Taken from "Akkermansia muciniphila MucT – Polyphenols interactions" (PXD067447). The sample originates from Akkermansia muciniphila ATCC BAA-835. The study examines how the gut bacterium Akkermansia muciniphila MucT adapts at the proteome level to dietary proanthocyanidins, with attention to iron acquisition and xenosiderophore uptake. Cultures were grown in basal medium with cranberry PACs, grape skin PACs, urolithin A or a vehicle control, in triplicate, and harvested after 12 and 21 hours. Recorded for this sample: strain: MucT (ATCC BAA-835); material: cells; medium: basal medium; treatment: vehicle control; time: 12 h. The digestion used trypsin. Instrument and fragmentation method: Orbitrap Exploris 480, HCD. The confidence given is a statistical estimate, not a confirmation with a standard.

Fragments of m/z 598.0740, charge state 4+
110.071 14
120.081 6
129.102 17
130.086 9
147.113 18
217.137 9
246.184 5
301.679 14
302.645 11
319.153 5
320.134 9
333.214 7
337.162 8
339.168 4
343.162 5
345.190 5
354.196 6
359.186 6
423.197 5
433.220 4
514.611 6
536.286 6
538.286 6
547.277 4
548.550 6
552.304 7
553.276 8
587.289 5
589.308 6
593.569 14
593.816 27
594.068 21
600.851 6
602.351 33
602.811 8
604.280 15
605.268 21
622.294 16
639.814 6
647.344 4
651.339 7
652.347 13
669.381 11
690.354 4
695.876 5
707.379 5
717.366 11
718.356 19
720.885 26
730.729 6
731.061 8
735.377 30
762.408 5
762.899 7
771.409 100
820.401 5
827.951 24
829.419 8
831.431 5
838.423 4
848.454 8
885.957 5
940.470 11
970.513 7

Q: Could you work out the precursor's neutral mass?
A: (m/z − 1.00728) × 4 = 2388.267 Da.

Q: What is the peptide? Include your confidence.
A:
- QAHIGDIITCHIRESIPTASVK - 0.99

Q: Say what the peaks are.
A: immonium H at 110.071 | y1-H2O at 129.102 | y1-NH3 at 130.086 | y1 at 147.113 | y2 at 246.184 | y6(2+) at 301.679 | b6-H2O(2+) at 302.645 | b3-H2O at 319.153 | b3-NH3 at 320.134 | y3 at 333.214 | b3 at 337.162 | b7-H2O(2+) at 359.186 | int. HIGD at 423.197 | b4-NH3 at 433.220 | y14(3+) at 514.611 | y15(3+) at 552.304 | parent-H2O(4+) at 593.569 | parent-NH3(4+) at 593.816 | parent-NH3(4+) isotope at 594.068 | y11(2+) at 600.851 | y6 at 602.351 | b6-H2O at 604.280 | b6-NH3 at 605.268 | b6 at 622.294 | y18(3+) at 647.344 | y12(2+) at 669.381 | a7 at 707.379 | b7-H2O at 717.366 | b7-NH3 at 718.356 | y13(2+) at 720.885 | y20(3+) at 730.729 | y20(3+) isotope at 731.061 | b7 at 735.377 | y14-H2O(2+) at 762.408 | y14-NH3(2+) at 762.899 | y14(2+) at 771.409 | y15(2+) at 827.951 | b8-NH3 at 831.431 | b16-NH3(2+) at 885.957 | y18(2+) at 970.513

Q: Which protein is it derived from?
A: Large ribosomal subunit protein uL14 (rplN, B2UMS9), residues 31 to 52.

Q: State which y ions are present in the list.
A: y1, y2, y3, y6, y11, y12, y13, y14, y15, y18 and y20.

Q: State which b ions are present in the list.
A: b3, b6 and b7.

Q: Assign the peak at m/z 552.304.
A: m/z: 552.304 | Ion: y15(3+) | Description: the last 15 residues (ITCHIRESIPTASVK), charge 3+